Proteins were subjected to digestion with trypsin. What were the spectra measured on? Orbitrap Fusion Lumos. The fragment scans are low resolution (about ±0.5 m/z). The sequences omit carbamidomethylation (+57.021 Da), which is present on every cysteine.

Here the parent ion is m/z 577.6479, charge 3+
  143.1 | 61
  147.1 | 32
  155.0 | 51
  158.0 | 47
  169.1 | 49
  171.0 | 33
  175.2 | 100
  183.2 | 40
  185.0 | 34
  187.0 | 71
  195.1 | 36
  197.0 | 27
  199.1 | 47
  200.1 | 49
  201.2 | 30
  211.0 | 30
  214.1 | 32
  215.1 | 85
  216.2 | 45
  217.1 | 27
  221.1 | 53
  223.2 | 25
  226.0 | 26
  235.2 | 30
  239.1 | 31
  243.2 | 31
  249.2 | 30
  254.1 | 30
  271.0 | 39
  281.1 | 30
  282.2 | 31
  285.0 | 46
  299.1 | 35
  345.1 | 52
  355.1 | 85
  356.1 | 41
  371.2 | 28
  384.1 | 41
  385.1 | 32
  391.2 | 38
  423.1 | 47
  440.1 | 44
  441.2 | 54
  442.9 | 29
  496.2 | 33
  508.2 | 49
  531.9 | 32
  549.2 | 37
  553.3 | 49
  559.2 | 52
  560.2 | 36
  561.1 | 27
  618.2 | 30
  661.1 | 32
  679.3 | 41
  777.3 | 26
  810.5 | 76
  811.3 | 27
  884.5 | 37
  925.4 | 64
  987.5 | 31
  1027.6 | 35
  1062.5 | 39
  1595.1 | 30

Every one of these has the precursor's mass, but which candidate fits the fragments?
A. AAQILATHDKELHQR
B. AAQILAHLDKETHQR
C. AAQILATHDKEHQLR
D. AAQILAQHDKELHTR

Choose A, AAQILATHDKELHQR. Matching the b and y ions to the spectrum gives 12 for A, 7 for B, 10 for C and 5 for D.

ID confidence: 0.99
Interpreted peaks: 175.2 -> y1, 355.1 -> y8^3, 810.5 -> y6, 925.4 -> y7, 143.1 -> b2, 553.3 -> y4, 440.1 -> y3, 384.1 -> b4, 271.0 -> b3, 1062.5 -> y8, 531.9 -> y8^2, 243.2 -> a3, 618.2 -> y10^2